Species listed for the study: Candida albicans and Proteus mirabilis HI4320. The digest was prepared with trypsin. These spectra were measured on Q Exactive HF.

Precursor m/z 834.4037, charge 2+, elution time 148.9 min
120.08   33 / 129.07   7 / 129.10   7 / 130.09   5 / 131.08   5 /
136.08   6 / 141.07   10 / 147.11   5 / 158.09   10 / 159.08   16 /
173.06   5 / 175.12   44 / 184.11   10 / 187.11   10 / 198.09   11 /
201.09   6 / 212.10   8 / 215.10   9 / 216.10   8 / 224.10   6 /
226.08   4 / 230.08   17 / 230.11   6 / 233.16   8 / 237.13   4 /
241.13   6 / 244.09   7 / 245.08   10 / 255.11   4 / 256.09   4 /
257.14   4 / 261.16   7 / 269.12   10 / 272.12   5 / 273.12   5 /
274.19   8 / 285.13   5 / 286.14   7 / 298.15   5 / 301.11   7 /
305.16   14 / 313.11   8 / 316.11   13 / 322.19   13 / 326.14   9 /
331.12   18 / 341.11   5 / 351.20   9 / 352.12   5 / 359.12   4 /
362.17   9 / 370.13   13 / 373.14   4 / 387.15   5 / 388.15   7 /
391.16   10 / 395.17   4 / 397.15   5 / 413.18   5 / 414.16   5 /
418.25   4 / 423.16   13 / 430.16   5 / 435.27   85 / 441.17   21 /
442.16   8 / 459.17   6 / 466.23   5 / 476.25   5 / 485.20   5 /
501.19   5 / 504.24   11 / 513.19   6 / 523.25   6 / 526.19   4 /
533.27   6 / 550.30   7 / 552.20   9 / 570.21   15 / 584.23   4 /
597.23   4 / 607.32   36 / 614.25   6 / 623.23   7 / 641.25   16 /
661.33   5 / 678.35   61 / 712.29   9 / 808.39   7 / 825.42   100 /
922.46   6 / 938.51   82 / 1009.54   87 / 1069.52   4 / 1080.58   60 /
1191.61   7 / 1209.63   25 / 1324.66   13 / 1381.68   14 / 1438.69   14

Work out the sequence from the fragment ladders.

A neutral mass of 1666.793 Da follows from the precursor at m/z 834.4037 with charge 2+.

Series: y; read from: C-terminus; start: water plus a proton (19.018):
y1 175.12: +156.10 = R
y2 322.19: +147.07 = F
y3 435.27: +113.08 = L/I
y4 550.30: +115.03 = D
y5 607.32: +57.02 = G
y6 678.35: +71.03 = A
y7 825.42: +147.07 = F
y8 938.51: +113.09 = L/I
y9 1009.54: +71.03 = A
y10 1080.58: +71.04 = A
y11 1209.63: +129.05 = E
y12 1324.66: +115.03 = D
y13 1381.68: +57.02 = G
y14 1438.69: +57.01 = G
Final y -> MH+: 229.11 = tentatively Q + T, order unknown

From a start of one proton (1.007), the b ions read from the N-terminal end:
b(n) 129.07: +128.06 = tentatively Q, or A + G, order unknown
b(n) 230.11: +101.04 = T

Putting the steps together: (128.06 Da)TGGDEAALFAGDLFR. This is not a full sequence. L is written for L/I.

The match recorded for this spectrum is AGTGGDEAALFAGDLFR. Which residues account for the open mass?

128.06: AG, 128.059 by calculation
Calculated mass 1666.795 Da; observed 1666.793 Da.

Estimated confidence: 0.99
Annotated peaks: 120.08 F immonium | 129.07 b(2)+ | 131.08 internal GT-CO | 141.07 internal GT-H2O | 158.09 y(1)-NH3+ | 159.08 internal GT | 173.06 internal GD | 175.12 y(1)+ | 198.09 internal GTG-H2O | 201.09 internal EA | 212.10 b(3)-H2O+ | 216.10 internal GTG | 230.08 internal GGD | 230.11 b(3)+ | 233.16 internal LF-CO | 244.09 internal AGD | 245.08 internal DE | 261.16 internal LF | 269.12 b(4)-H2O+ | 272.12 internal EAA | 273.12 internal GTGG | 286.14 internal GDL | 305.16 y(2)-NH3+ | 316.11 internal DEA | 322.19 y(2)+ | 326.14 b(5)-H2O+ | 331.12 internal TGGD | 359.12 internal GGDE | 373.14 internal GDEA | 387.15 internal DEAA | 391.16 internal FAGD | 418.25 y(3)-NH3+ | 435.27 y(3)+ | 441.17 b(6)-H2O+ | 533.27 y(4)-NH3+ | 550.30 y(4)+ | 570.21 b(7)-H2O+ | 607.32 y(5)+ | 641.25 b(8)-H2O+ | 661.33 y(6)-NH3+ | 678.35 y(6)+ | 712.29 b(9)-H2O+ | 808.39 y(7)-NH3+ | 825.42 y(7)+ | 938.51 y(8)+ | 1009.54 y(9)+ | 1080.58 y(10)+ | 1191.61 y(11)-H2O+ | 1209.63 y(11)+ | 1324.66 y(12)+ | 1381.68 y(13)+ | 1438.69 y(14)+